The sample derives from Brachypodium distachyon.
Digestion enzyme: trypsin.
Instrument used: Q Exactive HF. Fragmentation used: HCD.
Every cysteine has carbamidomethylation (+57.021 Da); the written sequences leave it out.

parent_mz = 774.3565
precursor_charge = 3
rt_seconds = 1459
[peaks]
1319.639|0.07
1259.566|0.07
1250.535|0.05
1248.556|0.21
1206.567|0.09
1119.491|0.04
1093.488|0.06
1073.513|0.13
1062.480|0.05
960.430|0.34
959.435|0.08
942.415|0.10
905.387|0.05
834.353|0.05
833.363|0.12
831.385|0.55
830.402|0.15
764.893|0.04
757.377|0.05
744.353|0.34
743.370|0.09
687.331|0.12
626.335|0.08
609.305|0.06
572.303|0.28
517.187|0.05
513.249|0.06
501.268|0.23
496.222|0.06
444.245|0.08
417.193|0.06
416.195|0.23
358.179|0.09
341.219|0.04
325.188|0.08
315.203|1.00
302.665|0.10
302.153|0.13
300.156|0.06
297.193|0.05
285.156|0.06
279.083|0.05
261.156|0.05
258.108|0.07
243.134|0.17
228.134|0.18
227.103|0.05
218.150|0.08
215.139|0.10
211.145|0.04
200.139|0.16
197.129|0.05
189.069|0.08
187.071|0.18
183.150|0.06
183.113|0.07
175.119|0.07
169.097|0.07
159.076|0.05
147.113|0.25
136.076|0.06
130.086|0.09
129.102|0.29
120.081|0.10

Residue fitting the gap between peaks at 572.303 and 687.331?
They sit 115.028 apart, and that matches asparagine (N) with deamidation (residue mass 115.027).

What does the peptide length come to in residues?
Residues: 23.

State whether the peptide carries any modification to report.
Yes, this peptide carries oxidation on M8 and deamidation on N17.

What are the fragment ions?
y1 +K (147.113) | y2 +A (218.150) | y3 +P (315.203) | y4 +E (444.245) | y5 +G (501.268) | y6 +A (572.303) | y7 +N[+0.9840] (687.331) | y8 +G (744.353) | y9 +S (831.385) | y10 +E (960.430) | y11 +L (1073.513) | y13 +GE (1259.566) | b2 +MG (189.069) | b3 +I (302.153) | b4 +N (416.195) | b5 +P (513.249) | b6 +I (626.335) | b7 +M (757.377) | b10 +M[+15.9949]SA (1062.480) | b11 +G (1119.491) | b12 +E (1248.556) | y1-18 (129.102) | y1-17 (130.086) | y2-18 (200.139) | y3-18 (297.193) | y10-18 (942.415) | b5-17 (496.222) | b6-17 (609.305) | internal SA (159.076) | internal PA (169.097) | internal PI-28 (183.150) | internal GE (187.071) | internal PI (211.145) | internal EL-28 (215.139) | internal EP (227.103) | internal IN (228.134) | internal EL (243.134) | internal AGE (258.108) | internal MM[+15.9949] (279.083) | internal GIN (285.156) | internal GEL (300.156) | internal INP (325.188)

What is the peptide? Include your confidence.
  MGINPIMM[+15.9949]SAGELESGN[+0.9840]AGEPAK (90%)
  MGINPIM[+15.9949]MSAGELESGN[+0.9840]AGEPAK (5%)

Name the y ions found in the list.
y1, y2, y3, y4, y5, y6, y7, y8, y9, y10, y11 and y13.

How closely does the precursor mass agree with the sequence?
Taking 774.3534 as the calculated m/z, the error equals +3.9 ppm.